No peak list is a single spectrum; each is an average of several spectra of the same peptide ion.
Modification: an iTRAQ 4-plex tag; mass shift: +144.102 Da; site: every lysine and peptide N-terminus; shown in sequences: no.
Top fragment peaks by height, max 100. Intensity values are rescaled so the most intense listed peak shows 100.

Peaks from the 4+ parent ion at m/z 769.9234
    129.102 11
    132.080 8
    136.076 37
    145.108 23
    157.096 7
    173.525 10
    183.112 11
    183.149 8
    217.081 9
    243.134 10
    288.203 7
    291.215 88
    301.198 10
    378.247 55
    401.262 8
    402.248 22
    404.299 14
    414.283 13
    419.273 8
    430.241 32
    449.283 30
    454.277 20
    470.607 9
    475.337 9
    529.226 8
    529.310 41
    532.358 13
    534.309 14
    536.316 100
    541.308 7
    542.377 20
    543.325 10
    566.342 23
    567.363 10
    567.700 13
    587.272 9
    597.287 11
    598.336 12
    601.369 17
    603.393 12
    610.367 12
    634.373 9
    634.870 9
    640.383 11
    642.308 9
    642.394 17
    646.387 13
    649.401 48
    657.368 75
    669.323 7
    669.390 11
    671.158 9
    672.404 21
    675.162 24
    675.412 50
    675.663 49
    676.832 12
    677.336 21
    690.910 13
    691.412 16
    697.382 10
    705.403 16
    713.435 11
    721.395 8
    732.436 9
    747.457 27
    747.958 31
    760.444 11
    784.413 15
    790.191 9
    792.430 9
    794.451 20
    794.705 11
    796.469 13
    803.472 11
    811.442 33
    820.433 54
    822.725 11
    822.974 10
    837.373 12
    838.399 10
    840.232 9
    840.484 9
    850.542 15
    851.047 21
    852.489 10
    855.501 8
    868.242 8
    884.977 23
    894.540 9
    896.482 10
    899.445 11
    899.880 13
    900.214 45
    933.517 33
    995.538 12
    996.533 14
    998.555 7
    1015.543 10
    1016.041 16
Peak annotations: [(291.215, "y1"), (378.247, "y2"), (541.308, "y3"), (640.383, "y4"), (705.403, "y9(2+)"), (470.607, "y9(3+)"), (811.442, "y11(2+)"), (884.977, "y12(2+)"), (1016.041, "y14(2+)"), (430.241, "b3"), (543.325, "b4"), (657.368, "b5"), (820.433, "b6"), (933.517, "b7"), (402.248, "a3"), (792.430, "a6"), (136.076, "imm Y"), (145.108, "whole tag")]
Possible identities:
* LGDLNYLIYVFPDRPKDEVYSK 0.99
Modified residues: only the fixed ones; Formula: C136[13C]9H222N31[15N]3O39; Intensity explained: 30%; Cleavages seen: 13 of 21; Stretches of unproven order: L1-D3, Y9-V10, P12-D13, R14-E18

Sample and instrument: Derived from Plasmodium falciparum. Which fragmentation method? HCD.